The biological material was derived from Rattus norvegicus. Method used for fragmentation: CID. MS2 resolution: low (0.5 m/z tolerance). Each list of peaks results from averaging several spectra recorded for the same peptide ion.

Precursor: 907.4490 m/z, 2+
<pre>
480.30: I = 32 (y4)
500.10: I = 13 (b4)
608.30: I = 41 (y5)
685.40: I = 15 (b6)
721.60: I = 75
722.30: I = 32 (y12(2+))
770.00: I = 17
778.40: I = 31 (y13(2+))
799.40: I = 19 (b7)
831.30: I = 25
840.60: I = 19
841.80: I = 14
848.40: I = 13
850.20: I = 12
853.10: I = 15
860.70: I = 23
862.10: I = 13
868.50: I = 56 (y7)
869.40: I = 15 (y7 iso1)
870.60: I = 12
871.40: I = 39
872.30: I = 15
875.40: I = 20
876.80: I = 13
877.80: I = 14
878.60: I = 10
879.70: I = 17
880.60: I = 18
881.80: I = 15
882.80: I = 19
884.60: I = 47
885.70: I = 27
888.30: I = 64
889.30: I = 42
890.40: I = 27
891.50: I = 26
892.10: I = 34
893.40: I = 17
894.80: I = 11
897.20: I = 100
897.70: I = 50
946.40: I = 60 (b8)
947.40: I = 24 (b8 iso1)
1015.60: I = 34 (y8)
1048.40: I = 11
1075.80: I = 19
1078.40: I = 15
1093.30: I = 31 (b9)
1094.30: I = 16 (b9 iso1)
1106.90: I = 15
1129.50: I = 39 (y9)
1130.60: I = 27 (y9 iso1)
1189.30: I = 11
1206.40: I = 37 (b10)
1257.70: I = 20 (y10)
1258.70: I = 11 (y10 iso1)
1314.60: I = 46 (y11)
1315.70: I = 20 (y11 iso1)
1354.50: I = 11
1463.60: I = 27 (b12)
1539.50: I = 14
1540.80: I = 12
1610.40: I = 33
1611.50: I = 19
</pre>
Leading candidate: Q(pyro)FLQGQNFFLQEFGK (99%)
Elemental formula: C87H120N20O23
Calculated monoisotopic mass: 1812.8835 Da
Bonds covered: 11 of 14
Protein's organism: Rattus norvegicus
Stretches of unproven order: Q1-F2, F13-K15